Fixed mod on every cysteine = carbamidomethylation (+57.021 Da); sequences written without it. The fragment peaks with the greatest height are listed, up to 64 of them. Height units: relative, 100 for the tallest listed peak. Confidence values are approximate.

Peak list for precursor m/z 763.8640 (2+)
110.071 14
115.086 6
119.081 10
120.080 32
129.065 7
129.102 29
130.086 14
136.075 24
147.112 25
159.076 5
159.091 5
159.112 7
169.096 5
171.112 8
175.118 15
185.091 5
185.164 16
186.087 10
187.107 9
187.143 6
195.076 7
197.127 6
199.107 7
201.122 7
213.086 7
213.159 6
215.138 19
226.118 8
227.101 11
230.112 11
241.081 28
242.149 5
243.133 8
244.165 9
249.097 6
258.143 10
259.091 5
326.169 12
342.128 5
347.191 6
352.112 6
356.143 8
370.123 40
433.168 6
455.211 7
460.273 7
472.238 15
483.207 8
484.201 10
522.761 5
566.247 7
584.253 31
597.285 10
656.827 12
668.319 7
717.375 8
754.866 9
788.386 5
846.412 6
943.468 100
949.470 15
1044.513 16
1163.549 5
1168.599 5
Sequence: (-17.03)-QEELTPEEQLAEK
How sure: confident
PTMs: cyclisation to pyroglutamate on the N-terminus
Formula: C65H103N15O27
Monoisotopic mass: 1525.7148 Da
Matched intensity: 63%
Bonds covered: 9 of 12
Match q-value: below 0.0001
Protein match: Eukaryotic translation initiation factor 3 subunit J (EIF3J, A0A671VB97)
Residues: 191-203
Species: Sparus aurata
Fragment annotation:
943.468,y8
370.123,b3
584.253,b5
129.102,y1-H2O
241.081,b2
147.112,y1
215.138,int. LT
1044.513,y9
472.238,y8^2
130.086,y1-NH3
227.101,int. PE
258.143,y2-H2O
597.285,int. PEEQL
484.201,int. PEEQ
356.143,int. PEE
717.375,y6
483.207,b4
243.133,int. EL
171.112,int. TP-CO
455.211,a4
460.273,y4
199.107,int. TP
566.247,b5-H2O
213.086,a2
668.319,int. PEEQLA
197.127,int. LT-H2O
347.191,y3
846.412,y7
352.112,b3-H2O
187.143,int. LT-CO
342.128,a3
259.091,int. EE
522.761,y9^2
242.149,int. QL

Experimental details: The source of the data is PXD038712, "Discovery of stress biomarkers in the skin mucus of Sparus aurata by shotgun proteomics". Species sampled: Sparus aurata. Sample conditions: material: skin mucus; treatment: hypoxia. Proteolysis was carried out with trypsin. Measured on Q Exactive.